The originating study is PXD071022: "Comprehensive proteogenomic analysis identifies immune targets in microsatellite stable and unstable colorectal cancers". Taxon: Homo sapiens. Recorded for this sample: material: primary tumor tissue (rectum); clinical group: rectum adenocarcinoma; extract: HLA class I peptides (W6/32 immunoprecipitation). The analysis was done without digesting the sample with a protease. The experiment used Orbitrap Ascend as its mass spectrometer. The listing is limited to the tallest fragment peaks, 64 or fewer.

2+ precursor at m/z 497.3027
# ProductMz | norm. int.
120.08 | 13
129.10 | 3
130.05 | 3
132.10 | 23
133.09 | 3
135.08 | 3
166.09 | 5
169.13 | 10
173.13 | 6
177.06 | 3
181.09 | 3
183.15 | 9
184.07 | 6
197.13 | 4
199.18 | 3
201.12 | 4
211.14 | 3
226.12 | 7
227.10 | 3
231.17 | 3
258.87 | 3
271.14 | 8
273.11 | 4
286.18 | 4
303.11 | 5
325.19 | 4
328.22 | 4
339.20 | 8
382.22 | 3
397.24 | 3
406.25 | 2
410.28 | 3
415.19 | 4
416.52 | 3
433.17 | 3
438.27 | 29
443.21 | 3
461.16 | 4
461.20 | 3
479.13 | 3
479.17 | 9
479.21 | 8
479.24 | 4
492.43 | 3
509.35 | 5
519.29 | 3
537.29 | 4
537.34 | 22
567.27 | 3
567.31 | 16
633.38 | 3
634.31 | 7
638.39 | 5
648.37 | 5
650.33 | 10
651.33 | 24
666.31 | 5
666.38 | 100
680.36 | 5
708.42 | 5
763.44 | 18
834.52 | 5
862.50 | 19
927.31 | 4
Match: VPQLVEPVL
Estimated probability: 95%
Chemical formula: C47H80N10O13 | Mass error: +0.2 ppm | Backbone bonds with an ion: 7 of 8 | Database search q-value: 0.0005 | Source protein: Hexosaminidase D (HEXD, Q8WVB3) | Protein positions: 214-222 | Order not shown by the fragments: V1-P2
Interpreted peaks:
y1: 132.10
y2: 231.17
y3: 328.22
b2: 197.13
b3: 325.19
b4: 438.27
b5: 537.34
b6: 666.38
b7: 763.44
b8: 862.50
b6-H2O: 648.37
a2: 169.13
a4: 410.28
a5: 509.35
a6: 638.39
PQ internal: 226.12
EP internal: 227.10
PQL internal: 339.20
PQLVE internal: 567.31